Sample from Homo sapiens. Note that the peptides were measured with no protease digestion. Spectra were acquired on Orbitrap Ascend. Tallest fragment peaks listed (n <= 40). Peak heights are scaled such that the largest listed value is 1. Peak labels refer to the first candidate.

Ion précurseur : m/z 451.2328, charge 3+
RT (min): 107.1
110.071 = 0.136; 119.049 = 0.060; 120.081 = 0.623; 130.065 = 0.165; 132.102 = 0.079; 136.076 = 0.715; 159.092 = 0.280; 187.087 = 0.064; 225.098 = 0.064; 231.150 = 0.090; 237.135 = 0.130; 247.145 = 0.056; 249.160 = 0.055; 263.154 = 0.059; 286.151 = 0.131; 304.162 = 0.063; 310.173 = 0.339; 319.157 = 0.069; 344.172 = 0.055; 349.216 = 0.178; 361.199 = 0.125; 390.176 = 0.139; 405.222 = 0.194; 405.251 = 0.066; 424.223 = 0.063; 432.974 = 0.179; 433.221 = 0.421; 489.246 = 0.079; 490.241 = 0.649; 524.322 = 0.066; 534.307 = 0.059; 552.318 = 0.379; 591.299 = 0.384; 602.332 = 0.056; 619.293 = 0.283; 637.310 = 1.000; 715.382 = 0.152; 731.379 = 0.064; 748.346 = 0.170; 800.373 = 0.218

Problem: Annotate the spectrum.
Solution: 361.199 [y2 +RW] | 490.241 [y3 +E] | 637.310 [y4 +F] | 319.157 [y4++] | 800.373 [y5 +Y] | 405.251 [b3 +KYL] | 552.318 [b4 +F] | 715.382 [b5 +Y] | 187.087 [y1-H2O] | 344.172 [y2-NH3] | 619.293 [y4-H2O] | 534.307 [b4-H2O] | 524.322 [a4] | 286.151 [internal ER] | 424.223 [internal YLF] | 433.221 [internal FER] | 120.081 [imm F] | 136.076 [imm Y] | 159.092 [imm W]

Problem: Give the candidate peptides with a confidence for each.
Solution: KYLFYFERW (0.99)